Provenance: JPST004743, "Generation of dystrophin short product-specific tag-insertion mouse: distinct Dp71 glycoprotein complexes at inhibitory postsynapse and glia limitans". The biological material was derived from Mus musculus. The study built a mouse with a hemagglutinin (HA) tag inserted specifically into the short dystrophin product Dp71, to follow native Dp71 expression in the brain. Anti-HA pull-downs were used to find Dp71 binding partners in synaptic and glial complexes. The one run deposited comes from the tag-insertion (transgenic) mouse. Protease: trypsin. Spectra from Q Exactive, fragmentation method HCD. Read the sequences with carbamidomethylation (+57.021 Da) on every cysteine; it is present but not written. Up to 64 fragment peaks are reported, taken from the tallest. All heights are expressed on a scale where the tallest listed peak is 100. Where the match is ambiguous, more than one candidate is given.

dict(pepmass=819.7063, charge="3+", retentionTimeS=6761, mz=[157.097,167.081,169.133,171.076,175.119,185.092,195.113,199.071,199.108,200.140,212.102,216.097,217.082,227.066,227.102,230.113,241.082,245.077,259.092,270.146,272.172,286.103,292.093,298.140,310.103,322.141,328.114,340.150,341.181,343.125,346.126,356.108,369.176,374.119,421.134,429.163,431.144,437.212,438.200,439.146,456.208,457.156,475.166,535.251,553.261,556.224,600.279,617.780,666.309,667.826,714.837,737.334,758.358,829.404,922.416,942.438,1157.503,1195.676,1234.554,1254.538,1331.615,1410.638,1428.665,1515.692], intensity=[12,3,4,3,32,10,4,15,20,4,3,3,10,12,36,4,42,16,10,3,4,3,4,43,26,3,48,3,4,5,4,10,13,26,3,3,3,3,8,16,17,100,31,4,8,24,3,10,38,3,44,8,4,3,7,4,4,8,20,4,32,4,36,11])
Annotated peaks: 175.119 is y1; 437.212 is y3; 600.279 is y4; 737.334 is y5; 369.176 is y5^2+; 922.416 is y7; 1234.554 is y10; 617.780 is y10^2+; 1331.615 is y11; 666.309 is y11^2+; 1428.665 is y12; 714.837 is y12^2+; 1515.692 is y13; 758.358 is y13^2+; 942.438 is y17^2+; 259.092 is b2; 374.119 is b3; 475.166 is b4; 1410.638 is y12-H2O; 241.082 is b2-H2O; 356.108 is b3-H2O; 457.156 is b4-H2O; 556.224 is b5-H2O; 346.126 is a3; 157.097 is int SP-CO; 167.081 is int SP-H2O; 185.092 is int SP; 195.113 is int PP; 199.071 is int DT-H2O; 199.108 is int PE-CO; 212.102 is int AAS-H2O; 216.097 is int SQ; 217.082 is int DT; 227.066 is int ED-H2O; 227.102 is int PE; 230.113 is int AAS; 245.077 is int ED; 298.140 is int PEA; 456.208 is int PEAAS; 553.261 is int PEAASP
Assignment: [+42.0106]-SEDTVPEAASPPPSQGQHYFDR
ID confidence: very high, 99%
Alternative assignments: none in contention
Formula: C106H153N29O39
Monoisotopic mass: 2456.0880 Da
Precursor error: +3.7 ppm
Intensity explained: 81%
Taxon: Mus musculus
Measured neutral mass: 2456.097 Da
Order not shown by the fragments: S1-E2, P6-A9, P13-Q15, G16-Q17, F20-D21